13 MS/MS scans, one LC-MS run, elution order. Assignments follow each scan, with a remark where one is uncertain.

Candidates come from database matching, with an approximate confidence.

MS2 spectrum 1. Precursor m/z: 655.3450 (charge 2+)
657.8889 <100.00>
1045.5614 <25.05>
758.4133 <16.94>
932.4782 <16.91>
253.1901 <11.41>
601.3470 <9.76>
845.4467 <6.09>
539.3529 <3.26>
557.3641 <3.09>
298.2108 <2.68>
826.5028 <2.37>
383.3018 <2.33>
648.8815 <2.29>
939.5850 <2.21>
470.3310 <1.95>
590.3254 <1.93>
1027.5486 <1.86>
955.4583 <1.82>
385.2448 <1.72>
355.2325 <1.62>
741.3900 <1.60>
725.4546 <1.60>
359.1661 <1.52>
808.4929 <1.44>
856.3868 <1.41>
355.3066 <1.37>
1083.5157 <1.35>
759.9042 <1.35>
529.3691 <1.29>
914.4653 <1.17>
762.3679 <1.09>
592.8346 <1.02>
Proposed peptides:
1) LIQVSDDGHGIR (90%)
Ion assignments: 355.23 (b3), 856.39 (y8), 955.46 (y9), 1083.52 (y10)

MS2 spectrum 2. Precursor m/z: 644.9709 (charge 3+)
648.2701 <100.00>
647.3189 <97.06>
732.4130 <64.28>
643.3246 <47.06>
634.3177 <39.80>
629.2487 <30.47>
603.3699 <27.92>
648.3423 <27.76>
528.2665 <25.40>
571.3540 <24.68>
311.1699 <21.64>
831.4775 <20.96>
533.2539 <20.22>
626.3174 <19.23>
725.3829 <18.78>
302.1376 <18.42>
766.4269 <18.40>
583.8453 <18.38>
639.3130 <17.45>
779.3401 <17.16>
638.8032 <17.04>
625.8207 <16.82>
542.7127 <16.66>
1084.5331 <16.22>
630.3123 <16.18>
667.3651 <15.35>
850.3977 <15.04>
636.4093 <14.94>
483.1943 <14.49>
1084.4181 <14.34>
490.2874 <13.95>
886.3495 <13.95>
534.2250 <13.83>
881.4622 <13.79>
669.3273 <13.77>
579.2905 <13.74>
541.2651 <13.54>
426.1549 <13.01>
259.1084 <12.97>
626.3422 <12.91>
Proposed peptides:
1) SSETHSEQESVEIEITK (90%)
Ion assignments: 490.29 (y4), 542.71 (b10-18^2), 603.37 (y5), 629.25 (b6), 732.41 (y6), 831.48 (y7), 886.35 (b8), 1084.42 (b10-18)

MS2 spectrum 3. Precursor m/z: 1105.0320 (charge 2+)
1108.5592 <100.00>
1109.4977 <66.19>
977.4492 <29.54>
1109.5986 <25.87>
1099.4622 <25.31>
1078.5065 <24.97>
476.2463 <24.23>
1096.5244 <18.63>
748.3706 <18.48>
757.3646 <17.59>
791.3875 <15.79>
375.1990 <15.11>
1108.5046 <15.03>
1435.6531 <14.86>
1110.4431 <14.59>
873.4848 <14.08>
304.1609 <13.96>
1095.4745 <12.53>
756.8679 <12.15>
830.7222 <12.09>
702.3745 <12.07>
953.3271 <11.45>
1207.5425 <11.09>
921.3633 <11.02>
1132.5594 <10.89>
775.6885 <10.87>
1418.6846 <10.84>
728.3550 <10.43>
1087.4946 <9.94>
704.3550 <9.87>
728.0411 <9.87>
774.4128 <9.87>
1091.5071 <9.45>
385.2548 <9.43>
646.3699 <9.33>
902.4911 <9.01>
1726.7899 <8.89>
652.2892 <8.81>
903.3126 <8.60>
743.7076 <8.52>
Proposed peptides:
1) ALVAQYQVEETGESVETAER (99%)
Ion assignments: 304.16 (y2), 375.20 (y3), 476.25 (y4), 704.36 (y6), 774.41 (b7), 791.39 (y7), 873.48 (b8), 977.45 (y9), 1078.51 (y10), 1096.52 (prec-17^2), 1207.54 (y11), 1418.68 (b13), 1435.65 (y13), 1726.79 (y15)

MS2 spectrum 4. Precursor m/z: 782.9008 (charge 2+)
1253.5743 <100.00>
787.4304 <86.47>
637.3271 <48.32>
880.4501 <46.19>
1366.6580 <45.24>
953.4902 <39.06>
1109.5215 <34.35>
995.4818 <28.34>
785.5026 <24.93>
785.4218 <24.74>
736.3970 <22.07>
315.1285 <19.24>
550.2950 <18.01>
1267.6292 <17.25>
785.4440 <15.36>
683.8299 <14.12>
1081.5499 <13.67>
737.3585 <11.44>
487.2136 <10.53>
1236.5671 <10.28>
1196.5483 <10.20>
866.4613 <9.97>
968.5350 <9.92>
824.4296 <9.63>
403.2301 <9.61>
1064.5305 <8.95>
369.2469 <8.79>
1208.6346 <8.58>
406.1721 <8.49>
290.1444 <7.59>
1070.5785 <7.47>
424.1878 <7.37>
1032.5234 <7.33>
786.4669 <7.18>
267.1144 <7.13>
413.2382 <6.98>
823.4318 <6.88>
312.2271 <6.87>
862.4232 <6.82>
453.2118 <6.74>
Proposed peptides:
1) VVIGSNDGSVSFLDR (99%)
Ion assignments: 290.14 (y2), 312.23 (b3), 369.25 (b4), 403.23 (y3), 550.30 (y4), 637.33 (y5), 683.83 (y13^2), 736.40 (y6), 823.43 (y7), 880.45 (y8), 995.48 (y9), 1109.52 (y10), 1196.55 (y11), 1253.57 (y12), 1366.66 (y13)
Looks chimeric with: MYWQSSGEYLAVK, 2+, precursor 781.37. Ions: 866.46 (y8), 953.49 (y9), 1081.55 (y10), 1267.63 (y11)

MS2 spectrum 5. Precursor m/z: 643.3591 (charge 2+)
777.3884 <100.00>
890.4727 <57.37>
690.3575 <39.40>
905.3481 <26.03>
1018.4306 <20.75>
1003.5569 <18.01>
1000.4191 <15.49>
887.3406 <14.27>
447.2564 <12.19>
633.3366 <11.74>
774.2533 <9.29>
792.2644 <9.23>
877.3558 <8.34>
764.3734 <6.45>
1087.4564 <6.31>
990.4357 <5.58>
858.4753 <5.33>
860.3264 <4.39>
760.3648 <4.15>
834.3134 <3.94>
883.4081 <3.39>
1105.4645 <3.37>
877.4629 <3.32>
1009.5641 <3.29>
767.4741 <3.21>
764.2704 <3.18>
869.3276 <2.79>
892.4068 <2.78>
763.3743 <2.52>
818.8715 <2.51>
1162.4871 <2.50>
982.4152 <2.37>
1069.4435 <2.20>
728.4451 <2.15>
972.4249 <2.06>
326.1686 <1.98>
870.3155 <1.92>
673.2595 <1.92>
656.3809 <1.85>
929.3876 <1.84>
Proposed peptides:
1) YLGDLHVLDLK (60%)
Ion assignments: 447.26 (b8-18^2), 1009.56 (y9)

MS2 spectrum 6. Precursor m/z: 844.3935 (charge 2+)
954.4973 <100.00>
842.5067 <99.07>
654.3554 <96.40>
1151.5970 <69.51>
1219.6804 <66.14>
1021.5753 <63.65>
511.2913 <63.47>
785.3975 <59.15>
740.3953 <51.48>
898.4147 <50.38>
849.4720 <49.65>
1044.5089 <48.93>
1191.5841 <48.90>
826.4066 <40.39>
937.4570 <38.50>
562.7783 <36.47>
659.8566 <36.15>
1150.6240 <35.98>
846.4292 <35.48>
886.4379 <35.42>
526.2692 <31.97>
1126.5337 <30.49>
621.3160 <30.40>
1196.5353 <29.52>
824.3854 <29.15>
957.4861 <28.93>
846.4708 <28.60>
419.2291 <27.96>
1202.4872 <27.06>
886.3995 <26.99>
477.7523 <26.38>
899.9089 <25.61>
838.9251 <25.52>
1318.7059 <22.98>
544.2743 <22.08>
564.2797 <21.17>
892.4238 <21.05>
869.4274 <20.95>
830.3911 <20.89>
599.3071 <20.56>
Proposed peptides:
1) TTYMFSATMPPGVER (90%)
Ion assignments: 654.36 (y6), 785.40 (y7), 869.43 (y8-17), 886.44 (y8), 957.49 (y9), 1044.51 (y10), 1191.58 (y11)

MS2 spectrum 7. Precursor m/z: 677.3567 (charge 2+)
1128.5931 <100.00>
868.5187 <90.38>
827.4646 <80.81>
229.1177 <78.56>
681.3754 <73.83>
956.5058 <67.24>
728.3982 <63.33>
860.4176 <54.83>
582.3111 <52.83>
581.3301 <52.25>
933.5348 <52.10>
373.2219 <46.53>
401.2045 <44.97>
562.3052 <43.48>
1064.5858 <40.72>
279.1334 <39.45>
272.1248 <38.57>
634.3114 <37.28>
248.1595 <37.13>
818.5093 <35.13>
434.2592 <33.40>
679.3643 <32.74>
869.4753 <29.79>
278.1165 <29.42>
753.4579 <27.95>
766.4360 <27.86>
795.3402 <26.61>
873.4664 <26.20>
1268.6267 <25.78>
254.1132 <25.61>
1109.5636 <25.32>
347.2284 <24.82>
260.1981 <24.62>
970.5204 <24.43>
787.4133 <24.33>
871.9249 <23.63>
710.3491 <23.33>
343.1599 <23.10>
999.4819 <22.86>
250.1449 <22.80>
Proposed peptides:
1) STTMDGQLFLIK (90%)
Ion assignments: 260.20 (y2), 272.12 (b3-18), 818.51 (y7), 933.53 (y8), 1064.59 (y9)

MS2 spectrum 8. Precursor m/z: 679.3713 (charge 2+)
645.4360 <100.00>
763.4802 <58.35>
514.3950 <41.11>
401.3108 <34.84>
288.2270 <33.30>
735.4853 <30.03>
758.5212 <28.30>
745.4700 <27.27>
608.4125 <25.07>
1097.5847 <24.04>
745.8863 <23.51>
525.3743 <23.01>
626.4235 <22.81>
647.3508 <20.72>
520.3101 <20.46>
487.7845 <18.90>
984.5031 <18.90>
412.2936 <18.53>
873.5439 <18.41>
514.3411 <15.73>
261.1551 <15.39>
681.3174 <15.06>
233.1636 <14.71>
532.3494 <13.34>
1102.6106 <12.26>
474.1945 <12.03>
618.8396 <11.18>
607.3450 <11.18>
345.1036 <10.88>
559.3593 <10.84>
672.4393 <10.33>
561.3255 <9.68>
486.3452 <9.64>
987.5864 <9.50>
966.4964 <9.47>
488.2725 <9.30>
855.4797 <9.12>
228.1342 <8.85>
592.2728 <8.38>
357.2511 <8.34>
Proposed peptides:
1) IFLETFSPLYK (90%)
Ion assignments: 233.16 (a2), 261.16 (b2), 520.31 (y4), 607.35 (y5), 966.50 (y8-18), 984.50 (y8), 1097.58 (y9)

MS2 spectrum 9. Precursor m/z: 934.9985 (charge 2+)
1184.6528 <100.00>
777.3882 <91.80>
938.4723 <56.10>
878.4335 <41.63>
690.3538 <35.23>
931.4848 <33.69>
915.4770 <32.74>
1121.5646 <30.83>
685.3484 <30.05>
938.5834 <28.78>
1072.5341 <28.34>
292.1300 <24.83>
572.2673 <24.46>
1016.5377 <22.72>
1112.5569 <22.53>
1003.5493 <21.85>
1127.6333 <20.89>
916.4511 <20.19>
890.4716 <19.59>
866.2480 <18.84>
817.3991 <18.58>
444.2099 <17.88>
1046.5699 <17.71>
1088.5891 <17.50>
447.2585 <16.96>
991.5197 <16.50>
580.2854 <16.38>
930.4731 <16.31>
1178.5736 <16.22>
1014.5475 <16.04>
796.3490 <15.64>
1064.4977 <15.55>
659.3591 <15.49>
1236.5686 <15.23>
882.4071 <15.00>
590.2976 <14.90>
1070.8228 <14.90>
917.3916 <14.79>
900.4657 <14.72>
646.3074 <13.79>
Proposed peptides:
1) AAETAQLGLVYDYTLLK (90%)
Ion assignments: 444.21 (b5), 572.27 (b6), 685.35 (b7), 890.47 (y16-18^2), 915.48 (y7), 1014.55 (y8), 1127.63 (y9), 1184.65 (y10)

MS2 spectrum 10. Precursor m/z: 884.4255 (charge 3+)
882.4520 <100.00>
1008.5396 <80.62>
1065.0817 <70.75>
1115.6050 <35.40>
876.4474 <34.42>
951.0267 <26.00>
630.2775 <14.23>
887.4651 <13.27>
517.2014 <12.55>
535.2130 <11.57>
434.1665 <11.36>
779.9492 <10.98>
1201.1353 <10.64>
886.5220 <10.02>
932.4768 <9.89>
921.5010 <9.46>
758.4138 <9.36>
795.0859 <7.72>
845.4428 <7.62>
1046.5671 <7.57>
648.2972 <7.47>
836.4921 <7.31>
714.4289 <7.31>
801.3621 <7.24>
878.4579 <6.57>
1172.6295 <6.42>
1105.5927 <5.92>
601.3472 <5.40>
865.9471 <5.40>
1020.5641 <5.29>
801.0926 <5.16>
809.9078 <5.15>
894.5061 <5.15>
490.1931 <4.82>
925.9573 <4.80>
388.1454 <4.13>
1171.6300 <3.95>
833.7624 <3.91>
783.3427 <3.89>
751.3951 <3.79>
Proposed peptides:
1) QETVEDVPC(+57.02)GNTVAMVGLDQFITK (60%)
Ion assignments: 751.40 (y6), 783.34 (b7-18), 801.36 (b7), 921.50 (y8), 925.96 (y17^2), 1020.56 (y9)

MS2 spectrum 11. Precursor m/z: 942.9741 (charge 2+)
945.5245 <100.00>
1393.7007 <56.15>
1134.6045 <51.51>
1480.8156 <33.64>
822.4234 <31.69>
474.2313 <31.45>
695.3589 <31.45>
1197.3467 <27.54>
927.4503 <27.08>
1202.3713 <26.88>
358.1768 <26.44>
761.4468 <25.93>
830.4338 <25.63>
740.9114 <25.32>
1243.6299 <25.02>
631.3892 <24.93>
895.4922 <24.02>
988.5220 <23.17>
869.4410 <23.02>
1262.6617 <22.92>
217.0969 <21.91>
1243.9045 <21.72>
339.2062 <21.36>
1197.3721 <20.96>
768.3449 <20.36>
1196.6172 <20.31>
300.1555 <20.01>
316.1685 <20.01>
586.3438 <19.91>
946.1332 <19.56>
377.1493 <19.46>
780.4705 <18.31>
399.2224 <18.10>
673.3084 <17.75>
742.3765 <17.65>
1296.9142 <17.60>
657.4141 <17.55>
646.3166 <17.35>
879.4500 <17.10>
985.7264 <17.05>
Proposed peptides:
1) GVSTFMQEMLETASILK (90%)
Ion assignments: 474.23 (b5-18), 761.45 (y7), 988.52 (y9-17), 1134.60 (y10), 1262.66 (y11), 1393.70 (y12)

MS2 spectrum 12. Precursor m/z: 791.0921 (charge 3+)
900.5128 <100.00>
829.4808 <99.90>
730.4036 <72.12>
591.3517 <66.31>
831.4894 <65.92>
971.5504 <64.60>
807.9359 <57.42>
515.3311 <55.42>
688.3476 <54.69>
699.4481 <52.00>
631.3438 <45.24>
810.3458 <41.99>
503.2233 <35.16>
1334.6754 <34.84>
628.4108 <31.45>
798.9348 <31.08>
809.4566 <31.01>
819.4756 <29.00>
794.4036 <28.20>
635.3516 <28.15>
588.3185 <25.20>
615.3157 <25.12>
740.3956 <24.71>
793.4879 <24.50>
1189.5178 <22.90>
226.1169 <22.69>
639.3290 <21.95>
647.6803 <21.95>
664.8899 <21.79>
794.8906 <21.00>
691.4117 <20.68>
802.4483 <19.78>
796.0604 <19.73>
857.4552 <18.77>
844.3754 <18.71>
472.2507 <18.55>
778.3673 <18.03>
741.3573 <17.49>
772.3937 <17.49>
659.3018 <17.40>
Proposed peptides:
1) EAATITAVFPTPNEVMAILVQR (90%)
Ion assignments: 515.33 (y4), 628.41 (y5), 635.35 (y11^2), 699.45 (y6), 798.93 (y14-18^2), 807.94 (y14^2)

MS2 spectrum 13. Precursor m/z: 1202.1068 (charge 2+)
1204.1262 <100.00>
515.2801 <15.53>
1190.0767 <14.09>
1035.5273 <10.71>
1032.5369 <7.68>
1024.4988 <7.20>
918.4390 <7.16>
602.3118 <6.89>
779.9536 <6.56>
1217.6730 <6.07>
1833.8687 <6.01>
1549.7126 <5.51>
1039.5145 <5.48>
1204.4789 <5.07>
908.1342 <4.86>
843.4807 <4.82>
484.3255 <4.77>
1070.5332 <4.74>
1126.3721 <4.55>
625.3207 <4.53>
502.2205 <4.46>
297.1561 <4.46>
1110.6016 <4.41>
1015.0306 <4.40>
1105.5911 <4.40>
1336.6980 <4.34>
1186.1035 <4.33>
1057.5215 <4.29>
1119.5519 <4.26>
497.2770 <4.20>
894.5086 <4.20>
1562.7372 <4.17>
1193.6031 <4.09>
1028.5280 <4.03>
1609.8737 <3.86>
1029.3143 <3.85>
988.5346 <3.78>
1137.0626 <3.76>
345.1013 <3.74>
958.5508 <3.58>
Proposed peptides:
1) ELITLGEVDC(+57.02)PFWMIDPIVR (60%)
Ion assignments: 484.33 (y4), 843.48 (y7), 1024.50 (y17^2), 1193.60 (prec-17^2), 1833.87 (y15)

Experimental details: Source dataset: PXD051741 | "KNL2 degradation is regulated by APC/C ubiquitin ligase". organism=Arabidopsis thaliana. The sample: extract: IgG bead affinity purification, in-gel tryptic digest. Digestion of the proteins employed trypsin. Instrument of acquisition: maXis.